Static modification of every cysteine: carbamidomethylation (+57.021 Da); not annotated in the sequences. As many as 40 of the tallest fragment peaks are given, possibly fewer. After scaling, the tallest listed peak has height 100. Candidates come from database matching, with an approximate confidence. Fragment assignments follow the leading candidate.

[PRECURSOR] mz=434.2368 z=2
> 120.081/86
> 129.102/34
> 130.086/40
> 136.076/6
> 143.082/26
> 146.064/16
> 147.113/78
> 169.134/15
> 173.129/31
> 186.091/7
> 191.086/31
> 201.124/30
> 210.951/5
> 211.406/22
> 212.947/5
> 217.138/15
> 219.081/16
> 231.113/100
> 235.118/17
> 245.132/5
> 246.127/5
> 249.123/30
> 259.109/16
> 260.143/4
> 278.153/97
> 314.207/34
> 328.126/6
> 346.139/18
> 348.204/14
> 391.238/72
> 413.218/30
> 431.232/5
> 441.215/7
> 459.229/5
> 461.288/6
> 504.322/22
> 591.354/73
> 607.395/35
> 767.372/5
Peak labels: 147.113 [y1 +K], 278.153 [y2 +M], 391.238 [y3 +L], 504.322 [y4 +L], 591.354 [y5 +S], 129.102 [y1-18], 130.086 [y1-17], 260.143 [y2-18], 259.109 [b2-18], 346.139 [b3-18], 459.229 [b4-18], 249.123 [a2], 173.129 [SL-28 internal], 201.124 [SL internal], 217.138 [LM-28 internal], 245.132 [LM internal], 314.207 [SLL internal], 120.081 [imm F]
Best hit: EFSLLMK (0.99)
Mods: none; Formula: C40H66N8O11S; Theoretical neutral mass: 866.4572 Da; Error: +2.2 ppm; Share of listed intensity explained: 65%; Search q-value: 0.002; Measured neutral mass: 866.459 Da

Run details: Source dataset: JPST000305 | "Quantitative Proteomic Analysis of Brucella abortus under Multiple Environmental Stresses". organism=Brucella abortus. Sample conditions: strain: 104-M; material: cells. The proteins underwent trypsin digestion. MS instrument: Q Exactive.